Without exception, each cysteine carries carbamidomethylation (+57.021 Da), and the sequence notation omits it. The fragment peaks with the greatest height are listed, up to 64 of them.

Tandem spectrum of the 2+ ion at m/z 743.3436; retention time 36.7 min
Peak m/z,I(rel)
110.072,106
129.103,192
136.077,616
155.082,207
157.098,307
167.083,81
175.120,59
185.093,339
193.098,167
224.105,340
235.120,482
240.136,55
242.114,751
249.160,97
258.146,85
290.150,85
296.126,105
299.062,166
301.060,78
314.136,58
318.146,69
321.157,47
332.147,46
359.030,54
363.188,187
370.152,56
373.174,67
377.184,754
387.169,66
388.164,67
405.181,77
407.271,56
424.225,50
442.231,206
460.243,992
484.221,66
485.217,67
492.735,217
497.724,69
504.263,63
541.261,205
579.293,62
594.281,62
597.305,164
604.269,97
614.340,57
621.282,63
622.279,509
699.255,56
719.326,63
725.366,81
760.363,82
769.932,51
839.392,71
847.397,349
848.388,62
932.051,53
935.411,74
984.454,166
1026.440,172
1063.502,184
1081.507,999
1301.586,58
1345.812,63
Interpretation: SPGYPHSYHPSEK (firm)
Elemental formula: C67H92N18O21; Theoretical neutral mass: 1484.6684 Da; Error: +2.8 ppm; Intensity explained: 84%; Bonds covered: 9 of 12; Stretches of unproven order: S1-P2, S11-K13
Labelled peaks: 363.188 -> y3 | 460.243 -> y4 | 597.305 -> y5 | 760.363 -> y6 | 847.397 -> y7 | 984.454 -> y8 | 492.735 -> y8(2+) | 1081.507 -> y9 | 541.261 -> y9(2+) | 1301.586 -> y11 | 185.093 -> b2 | 242.114 -> b3 | 405.181 -> b4 | 1026.440 -> b9 | 129.103 -> y1-H2O | 258.146 -> y2-H2O | 442.231 -> y4-H2O | 579.293 -> y5-H2O | 1063.502 -> y9-H2O | 167.083 -> b2-H2O | 224.105 -> b3-H2O | 387.169 -> b4-H2O | 484.221 -> b5-H2O | 621.282 -> b6-H2O | 157.098 -> a2 | 377.184 -> a4 | 155.082 -> PG internal | 235.120 -> PH internal | 296.126 -> PSE-H2O internal | 314.136 -> PSE internal | 318.146 -> PGY internal | 370.152 -> HSY-H2O internal | 388.164 -> HSY internal | 485.217 -> YPHS internal | 622.279 -> PHSYH internal | 719.326 -> PHSYHP internal | 110.072 -> imm. H | 136.077 -> imm. Y

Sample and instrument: Organism: Homo sapiens. The experiment used HCD for fragmentation.